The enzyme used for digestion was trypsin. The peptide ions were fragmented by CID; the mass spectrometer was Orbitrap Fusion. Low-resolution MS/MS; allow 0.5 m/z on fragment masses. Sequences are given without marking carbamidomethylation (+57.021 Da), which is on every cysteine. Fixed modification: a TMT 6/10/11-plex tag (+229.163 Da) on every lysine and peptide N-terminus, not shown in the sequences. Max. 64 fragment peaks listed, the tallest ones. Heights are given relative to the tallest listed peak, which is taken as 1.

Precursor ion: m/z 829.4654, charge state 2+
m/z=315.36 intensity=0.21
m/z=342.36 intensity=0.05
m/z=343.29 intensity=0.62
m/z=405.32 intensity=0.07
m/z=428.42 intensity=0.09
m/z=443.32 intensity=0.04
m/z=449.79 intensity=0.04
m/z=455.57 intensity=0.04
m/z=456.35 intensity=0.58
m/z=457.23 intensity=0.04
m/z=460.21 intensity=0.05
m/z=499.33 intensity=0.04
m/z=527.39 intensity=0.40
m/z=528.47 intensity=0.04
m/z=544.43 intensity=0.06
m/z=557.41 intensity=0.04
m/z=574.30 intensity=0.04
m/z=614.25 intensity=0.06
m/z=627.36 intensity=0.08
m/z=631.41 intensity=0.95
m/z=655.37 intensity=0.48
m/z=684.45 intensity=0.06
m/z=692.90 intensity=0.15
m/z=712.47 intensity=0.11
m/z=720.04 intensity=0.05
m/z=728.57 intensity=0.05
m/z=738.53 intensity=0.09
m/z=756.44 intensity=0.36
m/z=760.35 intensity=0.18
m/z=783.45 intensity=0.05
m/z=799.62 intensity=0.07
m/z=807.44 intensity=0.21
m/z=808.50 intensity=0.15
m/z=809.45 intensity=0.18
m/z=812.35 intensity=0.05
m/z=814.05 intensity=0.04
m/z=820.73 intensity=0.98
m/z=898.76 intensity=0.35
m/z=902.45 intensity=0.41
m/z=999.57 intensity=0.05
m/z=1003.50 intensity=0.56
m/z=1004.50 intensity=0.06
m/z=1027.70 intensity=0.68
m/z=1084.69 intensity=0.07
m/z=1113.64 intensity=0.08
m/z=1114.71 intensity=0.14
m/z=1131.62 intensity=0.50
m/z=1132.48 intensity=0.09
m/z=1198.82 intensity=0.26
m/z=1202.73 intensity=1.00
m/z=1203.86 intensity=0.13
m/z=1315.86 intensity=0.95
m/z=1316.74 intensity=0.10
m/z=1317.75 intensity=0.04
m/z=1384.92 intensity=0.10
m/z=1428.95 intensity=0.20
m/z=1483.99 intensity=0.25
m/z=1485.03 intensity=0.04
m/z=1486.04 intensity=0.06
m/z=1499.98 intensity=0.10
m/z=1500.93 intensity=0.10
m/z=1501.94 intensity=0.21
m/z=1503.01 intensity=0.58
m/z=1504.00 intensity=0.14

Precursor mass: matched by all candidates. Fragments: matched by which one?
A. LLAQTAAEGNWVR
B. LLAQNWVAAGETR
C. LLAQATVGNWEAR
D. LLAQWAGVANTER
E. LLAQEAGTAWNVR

A - LLAQTAAEGNWVR. Matches among the b and y ions: 20 for A, 10 for B, 9 for C, 10 for D and 12 for E.

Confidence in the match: firm
Peak assignments:
a1: 315.36
b1: 343.29
a2: 428.42
y3-NH3: 443.32
b2: 456.35
b2 M+1: 457.23
y3: 460.21
a3: 499.33
b3: 527.39
b3 M+1: 528.47
y4: 574.30
y5-NH3: 614.25
a4: 627.36
y5: 631.41
b4: 655.37
a5: 728.57
b5-H2O: 738.53
b5: 756.44
y6: 760.35
a6: 799.62
b6-H2O: 809.45
precursor-H2O++: 820.73
b7: 898.76
y8: 902.45
a8: 999.57
y9: 1003.50
y9 M+1: 1004.50
b8: 1027.70
b9: 1084.69
y10-H2O: 1113.64
y10-NH3: 1114.71
y10: 1131.62
y10 M+1: 1132.48
b10: 1198.82
y11: 1202.73
y11 M+1: 1203.86
y12: 1315.86
y12 M+1: 1316.74
b11: 1384.92
b12: 1483.99
b12 M+1: 1485.03